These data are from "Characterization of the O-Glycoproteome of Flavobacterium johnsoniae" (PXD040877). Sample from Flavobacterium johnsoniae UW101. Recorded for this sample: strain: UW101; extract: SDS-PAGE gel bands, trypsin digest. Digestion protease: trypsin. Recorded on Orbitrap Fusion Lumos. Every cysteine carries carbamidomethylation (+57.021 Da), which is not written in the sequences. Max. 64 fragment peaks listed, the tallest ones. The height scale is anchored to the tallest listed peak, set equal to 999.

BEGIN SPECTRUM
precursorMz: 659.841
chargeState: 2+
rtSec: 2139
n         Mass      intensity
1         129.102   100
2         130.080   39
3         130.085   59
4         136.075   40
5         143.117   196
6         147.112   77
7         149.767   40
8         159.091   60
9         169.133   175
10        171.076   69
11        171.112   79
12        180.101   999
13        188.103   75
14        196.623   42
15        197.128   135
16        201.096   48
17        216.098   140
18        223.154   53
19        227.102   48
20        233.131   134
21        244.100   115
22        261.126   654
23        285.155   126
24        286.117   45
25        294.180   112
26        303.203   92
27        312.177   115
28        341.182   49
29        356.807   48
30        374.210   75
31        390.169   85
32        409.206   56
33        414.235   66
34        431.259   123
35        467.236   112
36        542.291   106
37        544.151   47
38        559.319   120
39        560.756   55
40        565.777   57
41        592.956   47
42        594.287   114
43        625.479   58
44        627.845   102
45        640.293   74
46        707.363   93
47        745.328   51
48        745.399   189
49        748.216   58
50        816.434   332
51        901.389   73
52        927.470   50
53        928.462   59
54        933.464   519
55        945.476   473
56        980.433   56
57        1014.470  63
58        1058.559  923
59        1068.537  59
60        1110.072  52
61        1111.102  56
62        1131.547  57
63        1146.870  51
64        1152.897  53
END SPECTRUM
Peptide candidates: {"LM(ox)IEAWQQGVK": "very strong, 99%"}
PTMs: oxidation on M2; Intensity explained: 46%; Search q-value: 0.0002; Protein match: Ribonucleoside-diphosphate reductase, alpha chain (Fjoh_4065, A5FCJ4); Taxon: Flavobacterium johnsoniae; Observed mass: 1317.667 Da
Labelled peaks: y1 at 147.112, y3 at 303.203, y4 at 431.259, y5 at 559.319, y6 at 745.399, y7 at 816.434, y8 at 945.476, y9 at 1058.559, b2 at 261.126, b3 at 374.210, y1-H2O at 129.102, y1-NH3 at 130.085, y4-NH3 at 414.235, y5-NH3 at 542.291, y8-H2O at 927.470, b2-CH4SO at 197.128, a2 at 233.131, prec-CH4SO²⁺ at 627.845, internal M(ox)IE at 390.169, immonium W at 159.091
Apparently also in the isolation window: GINTPEINADFK, charge 2, m/z 659.83; its peaks: b2 at 171.112, b3 at 285.155, y2 at 294.180, y3 at 409.206, y5 at 594.287, y8 at 933.464